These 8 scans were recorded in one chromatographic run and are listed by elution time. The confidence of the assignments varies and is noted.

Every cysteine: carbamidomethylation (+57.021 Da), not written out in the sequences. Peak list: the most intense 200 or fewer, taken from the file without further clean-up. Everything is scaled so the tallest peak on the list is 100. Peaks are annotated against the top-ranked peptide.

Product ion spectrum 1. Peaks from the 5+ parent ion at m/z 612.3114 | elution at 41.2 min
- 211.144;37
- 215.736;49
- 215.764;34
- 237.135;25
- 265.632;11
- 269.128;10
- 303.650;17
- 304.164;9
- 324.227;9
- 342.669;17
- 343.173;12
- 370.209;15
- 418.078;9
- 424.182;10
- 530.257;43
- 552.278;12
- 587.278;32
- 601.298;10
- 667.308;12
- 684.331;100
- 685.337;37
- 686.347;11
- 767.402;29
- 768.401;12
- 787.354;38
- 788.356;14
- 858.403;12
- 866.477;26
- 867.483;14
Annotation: 587.278: y5; 684.331: y6; 342.669: y6++; 237.135: b2; 767.402: b7; 667.308: y6-NH3; 324.227: int(PLL); 424.182: int(PPND); 552.278: int(PPNDK); 343.173: y6++ M+1; 685.337: y6 M+1; 686.347: y6 M+2; 768.401: b7 M+1
Candidates: {"HVSKDTVPLLPNGHHPAFPGNGTPPNDKN": "60%"}

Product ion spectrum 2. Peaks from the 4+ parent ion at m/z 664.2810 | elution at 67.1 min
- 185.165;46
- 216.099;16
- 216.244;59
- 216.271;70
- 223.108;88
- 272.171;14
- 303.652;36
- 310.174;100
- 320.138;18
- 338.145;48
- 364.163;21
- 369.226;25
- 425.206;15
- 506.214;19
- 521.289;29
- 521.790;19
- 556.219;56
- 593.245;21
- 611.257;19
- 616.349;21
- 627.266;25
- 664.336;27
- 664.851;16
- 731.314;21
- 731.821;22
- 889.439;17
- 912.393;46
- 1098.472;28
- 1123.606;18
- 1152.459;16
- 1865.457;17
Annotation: 310.174: y2; 425.206: y3; 627.266: y5; 912.393: y8; 1098.472: y9; 731.314: y12++; 338.145: b3; 611.257: b5; 320.138: b3-H2O; 506.214: b4-H2O; 593.245: b5-H2O; 364.163: int(PEH); 731.821: y12++ M+1
Candidates: {"EAHWSYSGSTSPEHWGDLSDDYK": "90%"}
Theoretical neutral mass: 2653.0993 Da
Mass error: -1.7 ppm
Bonds covered: 8 of 22
Protein match: Carbonic anhydrase (IGS65_000765, A0AAX1K3I0)
Stretches of unproven order: E1-H3, W4-S5, Y6-S11, P12-H14, G16-L18, S19-D20, Y22-K23

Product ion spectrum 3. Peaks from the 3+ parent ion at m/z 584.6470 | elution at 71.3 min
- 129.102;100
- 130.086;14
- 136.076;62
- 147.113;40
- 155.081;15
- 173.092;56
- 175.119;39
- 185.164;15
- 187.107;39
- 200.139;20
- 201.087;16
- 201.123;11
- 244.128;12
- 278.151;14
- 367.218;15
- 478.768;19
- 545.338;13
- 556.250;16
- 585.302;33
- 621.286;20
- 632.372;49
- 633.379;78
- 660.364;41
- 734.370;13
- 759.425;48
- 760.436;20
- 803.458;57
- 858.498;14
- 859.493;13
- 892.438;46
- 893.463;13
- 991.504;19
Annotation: 147.113: y1; 278.151: y2; 621.286: y5; 734.370: y6; 892.438: y8; 991.504: y9; 129.102: y1-H2O; 130.086: y1-NH3
Candidates: {"KFDKEIVGTLVDEMK": "90%"}
Theoretical neutral mass: 1750.9175 Da
Mass error: +0.9 ppm
Bonds covered: 6 of 14
Stretches of unproven order: K1-I6, G8-T9, V11-E13

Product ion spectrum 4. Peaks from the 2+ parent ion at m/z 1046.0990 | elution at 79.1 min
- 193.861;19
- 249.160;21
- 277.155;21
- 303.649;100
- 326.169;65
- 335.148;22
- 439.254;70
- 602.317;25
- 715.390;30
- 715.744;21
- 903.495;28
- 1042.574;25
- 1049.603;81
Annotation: 1049.603: y9; 326.169: b3; 439.254: b4; 1042.574: b9; 249.160: int(IY-CO); 277.155: int(IY); 602.317: int(PDIIY)
Candidates: {"IPDIIYIVDPHKEQIAVK": "60%"}

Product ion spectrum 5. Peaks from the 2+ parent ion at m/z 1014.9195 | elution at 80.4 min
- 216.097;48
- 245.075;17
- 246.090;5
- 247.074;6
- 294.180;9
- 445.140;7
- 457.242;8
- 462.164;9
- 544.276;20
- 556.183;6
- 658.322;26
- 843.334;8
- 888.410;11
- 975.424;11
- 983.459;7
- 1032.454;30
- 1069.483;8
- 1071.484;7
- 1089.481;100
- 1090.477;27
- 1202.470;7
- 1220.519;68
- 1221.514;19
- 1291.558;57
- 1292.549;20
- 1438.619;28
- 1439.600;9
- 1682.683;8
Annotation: 294.180: y2; 457.242: y3; 544.276: y4; 658.322: y5; 888.410: y7; 1032.454: y9; 1089.481: y10; 1220.519: y11; 1291.558: y12; 1438.619: y13; 1682.683: y15; 216.097: b2; 462.164: b4; 1071.484: y10-H2O; 445.140: b4-NH3; 245.075: int(DE); 246.090: int(NM); 247.074: int(MD); 1090.477: y10 M+1; 1221.514: y11 M+1
Candidates: {"TNMDEFAMGGSTENSYFK": "99%"}
Theoretical neutral mass: 2027.8241 Da
Mass error: +0.2 ppm
Bonds covered: 13 of 17
Protein match: Glutamyl-tRNA(Gln) amidotransferase subunit A (gatA, Q8DSG5)
Stretches of unproven order: T1-N2, G10-S11, T12-E13, F17-K18

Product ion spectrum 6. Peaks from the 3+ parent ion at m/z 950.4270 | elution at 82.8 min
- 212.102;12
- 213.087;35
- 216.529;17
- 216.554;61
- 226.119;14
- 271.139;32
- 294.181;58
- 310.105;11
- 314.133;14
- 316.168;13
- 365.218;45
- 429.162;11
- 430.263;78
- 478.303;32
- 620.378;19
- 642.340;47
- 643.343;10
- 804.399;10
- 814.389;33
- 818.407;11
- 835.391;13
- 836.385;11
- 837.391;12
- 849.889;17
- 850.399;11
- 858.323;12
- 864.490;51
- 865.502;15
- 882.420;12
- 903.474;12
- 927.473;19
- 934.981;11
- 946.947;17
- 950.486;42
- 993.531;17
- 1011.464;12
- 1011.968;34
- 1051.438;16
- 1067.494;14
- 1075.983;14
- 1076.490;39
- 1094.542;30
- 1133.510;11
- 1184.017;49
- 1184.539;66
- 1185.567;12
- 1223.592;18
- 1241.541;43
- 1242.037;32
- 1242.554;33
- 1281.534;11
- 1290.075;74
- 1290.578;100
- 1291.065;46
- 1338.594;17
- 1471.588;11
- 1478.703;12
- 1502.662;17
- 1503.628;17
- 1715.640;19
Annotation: 294.181: y2; 365.218: y3; 478.303: y4; 620.378: y6; 864.490: y8; 993.531: y9; 1223.592: y11; 1478.703: y14; 882.420: y16++; 946.947: y17++; 1011.464: y18++; 1075.983: y19++; 1133.510: y20++; 1184.017: y21++; 1241.541: y22++; 1290.075: y23++; 271.139: b3; 1067.494: y19-NH3++; 1281.534: y23-NH3++; 1338.594: y24-NH3++; 212.102: int(NP); 213.087: int(PD); 314.133: int(PDT); 429.162: int(PDTD); 1242.037: y22++ M+1; 1290.578: y23++ M+1
Candidates: {"GVNPDTDEEEERPASDDEPFAALAFK": "99%"}
Theoretical neutral mass: 2848.2675 Da
Mass error: -2.9 ppm
Bonds covered: 16 of 25
Protein match: Elongation factor G (fusA, Q8DVV4)
Stretches of unproven order: G1-N3, E11-R12, P13-S15, P19-F20, F25-K26

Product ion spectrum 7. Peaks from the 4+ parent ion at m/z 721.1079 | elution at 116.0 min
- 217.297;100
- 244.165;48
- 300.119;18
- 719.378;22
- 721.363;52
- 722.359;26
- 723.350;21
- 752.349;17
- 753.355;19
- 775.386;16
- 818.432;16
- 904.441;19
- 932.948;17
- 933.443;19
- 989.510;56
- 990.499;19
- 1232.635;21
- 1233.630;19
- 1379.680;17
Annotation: 719.378: y5; 818.432: y6; 989.510: y8; 1232.635: y11; 1379.680: y12; 932.948: y16++; 775.386: b7; 904.441: b8; 300.119: int(PDS); 933.443: y16++ M+1; 1233.630: y11 M+1
Candidates: {"IVDGYQVELPDSWFGSVGNVWETRK": "90%"}
Theoretical neutral mass: 2880.4083 Da
Mass error: -2.0 ppm
Bonds covered: 8 of 24
Protein match: Alpha-1,4 glucan phosphorylase (IGS65_001035, A0AAX1K3M9)
Stretches of unproven order: I1-V7, P10-W13, G15-V17, G18-N19, W21-K25

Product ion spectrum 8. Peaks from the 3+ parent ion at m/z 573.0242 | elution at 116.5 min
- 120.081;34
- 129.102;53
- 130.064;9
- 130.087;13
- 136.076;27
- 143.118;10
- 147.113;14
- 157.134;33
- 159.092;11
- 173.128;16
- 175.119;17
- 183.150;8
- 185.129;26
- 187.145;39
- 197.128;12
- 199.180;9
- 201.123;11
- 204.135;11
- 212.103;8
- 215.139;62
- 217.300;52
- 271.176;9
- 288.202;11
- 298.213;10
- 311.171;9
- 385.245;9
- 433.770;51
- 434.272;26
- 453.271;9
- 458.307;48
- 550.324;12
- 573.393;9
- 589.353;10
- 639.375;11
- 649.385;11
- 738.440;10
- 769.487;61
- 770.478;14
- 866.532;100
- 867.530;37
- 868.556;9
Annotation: 147.113: y1; 769.487: y7; 385.245: y7++; 866.532: y8; 433.770: y8++; 185.129: b2; 298.213: b3; 129.102: y1-H2O; 130.087: y1-NH3; 201.123: y2-NH3; 157.134: a2; 453.271: int(PLLE); 550.324: int(PPLLE); 434.272: y8++ M+1; 867.530: y8 M+1
Candidates: {"ALIIGGGIGVPPLLEVAK": "90%"}
Theoretical neutral mass: 1716.0549 Da
Mass error: -2.4 ppm
Bonds covered: 5 of 17
Protein match: Dihydroorotate dehydrogenase B (NAD(+)), electron transfer subunit (pyrK, Q8DTU9)
Stretches of unproven order: A1-L2, I4-V10, P12-A17

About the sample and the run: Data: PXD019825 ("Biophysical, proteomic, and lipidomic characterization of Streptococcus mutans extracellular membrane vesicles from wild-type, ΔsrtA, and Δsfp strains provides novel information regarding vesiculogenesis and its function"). Sample: Streptococcus mutans serotype C. Protein cleavage by trypsin. Instrument = Q Exactive HF.